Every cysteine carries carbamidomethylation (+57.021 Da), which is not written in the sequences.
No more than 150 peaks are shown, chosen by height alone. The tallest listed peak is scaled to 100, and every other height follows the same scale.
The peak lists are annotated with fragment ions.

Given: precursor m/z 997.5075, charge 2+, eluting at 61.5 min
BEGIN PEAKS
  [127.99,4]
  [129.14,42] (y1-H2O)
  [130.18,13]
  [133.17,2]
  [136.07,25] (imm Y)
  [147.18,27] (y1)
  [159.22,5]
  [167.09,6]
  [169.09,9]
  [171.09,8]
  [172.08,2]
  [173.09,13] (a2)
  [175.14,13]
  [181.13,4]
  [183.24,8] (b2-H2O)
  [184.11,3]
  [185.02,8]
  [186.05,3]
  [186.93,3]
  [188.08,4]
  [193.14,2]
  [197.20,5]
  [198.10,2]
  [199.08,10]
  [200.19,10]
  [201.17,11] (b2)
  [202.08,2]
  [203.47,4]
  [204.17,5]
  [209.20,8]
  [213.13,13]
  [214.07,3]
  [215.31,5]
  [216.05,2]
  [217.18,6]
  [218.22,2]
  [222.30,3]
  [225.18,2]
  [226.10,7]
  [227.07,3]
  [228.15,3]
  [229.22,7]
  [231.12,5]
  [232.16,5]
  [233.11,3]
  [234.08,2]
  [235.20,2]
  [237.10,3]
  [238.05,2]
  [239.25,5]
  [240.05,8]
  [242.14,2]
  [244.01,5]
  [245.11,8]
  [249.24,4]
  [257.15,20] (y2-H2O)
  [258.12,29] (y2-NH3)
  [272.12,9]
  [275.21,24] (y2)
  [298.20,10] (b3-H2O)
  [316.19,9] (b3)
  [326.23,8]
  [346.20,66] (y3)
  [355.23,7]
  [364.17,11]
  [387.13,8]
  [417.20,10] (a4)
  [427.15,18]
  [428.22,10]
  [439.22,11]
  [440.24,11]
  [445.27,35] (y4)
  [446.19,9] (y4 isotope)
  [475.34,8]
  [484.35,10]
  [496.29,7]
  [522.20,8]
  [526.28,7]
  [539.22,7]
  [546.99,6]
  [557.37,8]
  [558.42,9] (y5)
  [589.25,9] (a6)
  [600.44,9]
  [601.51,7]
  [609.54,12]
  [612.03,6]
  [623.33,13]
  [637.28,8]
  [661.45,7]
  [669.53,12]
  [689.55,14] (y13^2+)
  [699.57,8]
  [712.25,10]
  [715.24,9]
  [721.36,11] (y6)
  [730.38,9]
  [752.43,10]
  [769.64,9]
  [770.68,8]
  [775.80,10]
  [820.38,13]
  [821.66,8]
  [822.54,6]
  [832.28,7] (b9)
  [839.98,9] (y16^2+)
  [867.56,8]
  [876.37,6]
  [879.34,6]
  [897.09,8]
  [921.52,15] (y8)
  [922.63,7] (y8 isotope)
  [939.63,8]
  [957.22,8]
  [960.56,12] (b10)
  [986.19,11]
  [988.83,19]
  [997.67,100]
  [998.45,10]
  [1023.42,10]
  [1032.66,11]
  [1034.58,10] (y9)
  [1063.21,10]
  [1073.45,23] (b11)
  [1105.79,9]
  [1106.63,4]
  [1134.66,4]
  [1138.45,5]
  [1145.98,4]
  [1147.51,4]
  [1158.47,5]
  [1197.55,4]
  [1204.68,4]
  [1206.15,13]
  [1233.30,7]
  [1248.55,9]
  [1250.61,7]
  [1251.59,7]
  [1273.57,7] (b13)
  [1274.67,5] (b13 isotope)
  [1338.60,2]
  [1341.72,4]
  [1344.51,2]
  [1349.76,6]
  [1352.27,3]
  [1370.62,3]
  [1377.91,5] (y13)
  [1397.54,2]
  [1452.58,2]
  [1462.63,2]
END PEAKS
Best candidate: VTDEGDGGTKIAEYLVAQK (99%)
Elemental formula: C86H140N22O32 | Precursor error: +0.0 ppm | Intensity explained: 35% | Bond coverage: 12 of 18 | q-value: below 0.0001 | Protein's organism: Mycolicibacterium smegmatis | Order not shown by the fragments: V1-T2, E4-D6, G7-T9, A12-E13

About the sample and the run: The analysed material came from Mycolicibacterium smegmatis. The protease used was trypsin. Spectra from Orbitrap Fusion. Fragment masses are of low resolution, good to about 0.5 m/z.